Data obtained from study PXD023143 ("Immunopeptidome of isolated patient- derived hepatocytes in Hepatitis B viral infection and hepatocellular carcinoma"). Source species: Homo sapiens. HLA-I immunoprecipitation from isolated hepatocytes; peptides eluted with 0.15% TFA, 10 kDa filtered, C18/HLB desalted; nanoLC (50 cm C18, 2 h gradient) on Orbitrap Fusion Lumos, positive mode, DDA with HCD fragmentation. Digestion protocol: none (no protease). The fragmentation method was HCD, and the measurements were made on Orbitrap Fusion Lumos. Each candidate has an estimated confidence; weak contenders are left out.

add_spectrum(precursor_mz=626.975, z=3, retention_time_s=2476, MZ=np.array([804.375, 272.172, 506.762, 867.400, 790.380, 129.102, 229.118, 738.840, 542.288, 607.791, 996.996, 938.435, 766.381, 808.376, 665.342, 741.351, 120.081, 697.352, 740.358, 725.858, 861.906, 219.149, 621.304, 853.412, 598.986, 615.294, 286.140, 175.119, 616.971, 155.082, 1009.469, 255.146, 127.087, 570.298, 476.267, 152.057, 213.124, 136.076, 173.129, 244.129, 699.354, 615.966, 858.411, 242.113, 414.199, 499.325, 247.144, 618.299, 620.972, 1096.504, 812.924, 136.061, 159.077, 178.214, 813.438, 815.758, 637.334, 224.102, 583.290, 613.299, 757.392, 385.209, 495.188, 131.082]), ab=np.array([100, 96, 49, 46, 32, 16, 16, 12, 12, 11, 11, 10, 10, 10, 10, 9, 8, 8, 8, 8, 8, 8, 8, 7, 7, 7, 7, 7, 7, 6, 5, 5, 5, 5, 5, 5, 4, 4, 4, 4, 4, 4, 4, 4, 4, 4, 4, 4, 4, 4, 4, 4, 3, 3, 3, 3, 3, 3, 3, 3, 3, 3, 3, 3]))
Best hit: FVRFDSDAASPREEPR (prob. 99%)
PTMs: none
Elemental formula: C81H123N25O27
Theoretical neutral mass: 1877.9020 Da
Source protein: HLA class I histocompatibility antigen, B alpha chain (HLA-B, P01889)
Position in protein: 57-72
Protein's organism: Homo sapiens
Order taken from the database: F1-V2, F4-D5, S6-D7, P11-E14
Peak annotations: 120.081 = Imm-F; 131.082 = internal-AS-CO; 159.077 = internal-AS; 175.119 = y1; 219.149 = a2; 247.144 = b2; 255.146 = y2-NH3; 272.172 = y2; 506.762 = y9 2+; 607.791 = y11 2+; 620.972 = precursor-H2O 3+; 621.304 = precursor-NH3 3+; 665.342 = b5; 738.840 = y13 2+; 766.381 = y6-NH3; 804.375 = b14 2+; 808.376 = y14-NH3 2+; 853.412 = y7-NH3; 867.400 = b7; 938.435 = b8; 1009.469 = b9; 1096.504 = b10